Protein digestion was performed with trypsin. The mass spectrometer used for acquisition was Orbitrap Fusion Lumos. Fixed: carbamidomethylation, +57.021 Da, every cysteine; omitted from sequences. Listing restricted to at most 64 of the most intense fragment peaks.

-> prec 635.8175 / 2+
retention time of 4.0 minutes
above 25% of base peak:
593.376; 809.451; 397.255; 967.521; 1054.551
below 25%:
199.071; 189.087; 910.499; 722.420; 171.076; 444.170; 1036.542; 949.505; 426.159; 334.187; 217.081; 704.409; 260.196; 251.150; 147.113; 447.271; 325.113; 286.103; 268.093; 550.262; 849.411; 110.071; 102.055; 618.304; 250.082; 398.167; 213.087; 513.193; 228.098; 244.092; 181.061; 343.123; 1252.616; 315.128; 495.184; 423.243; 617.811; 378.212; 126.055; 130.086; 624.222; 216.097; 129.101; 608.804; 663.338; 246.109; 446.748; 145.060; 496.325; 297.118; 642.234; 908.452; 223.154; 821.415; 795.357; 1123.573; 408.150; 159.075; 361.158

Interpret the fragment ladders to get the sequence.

Taking the precursor at m/z 635.8175 with its charge of 2+, we get a neutral mass of 1269.620 Da.

y ladder as read from the C-terminus, with water plus a proton (19.018) as the base:
y1 147.113: +128.095 = K
y2 260.196: +113.083 = L/I
y3 397.255: +137.059 = H
y4 496.325: +99.070 = V
y5 593.376: +97.051 = P
y6 722.420: +129.044 = E
y7 809.451: +87.031 = S
y8 910.499: +101.048 = T
y9 967.521: +57.022 = G
y10 1054.551: +87.030 = S
From the last y ion to the whole peptide (MH+): 216.08 = a gap that could be D + T, or E + S

Partial sequence: <216.08>SGTSEPVHLK. L = Leu or Ile.

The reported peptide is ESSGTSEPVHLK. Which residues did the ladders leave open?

Gap 216.08 -> ES (216.075)
The peptide's calculated mass is 1269.620 Da.

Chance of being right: 99%
Identified fragments:
593.376,y5
809.451,y7
397.255,y3
967.521,y9
1054.551,y10
199.071,b2-18
189.087,a2
910.499,y8
722.420,y6
444.170,b5-18
1036.542,y10-18
949.505,y9-18
334.187,int. PVH
217.081,b2
704.409,y6-18
260.196,y2
251.150,int. HL
147.113,y1
447.271,int. PVHL
286.103,b3-18
110.071,H immonium
102.055,a1
228.098,int. SGT-18
343.123,b4-18
130.086,y1-17
129.101,y1-18
246.109,int. SGT
446.748,y8-18(2+)
145.060,int. SG
496.325,y4
223.154,int. HL-28
1123.573,y11-18
159.075,int. GT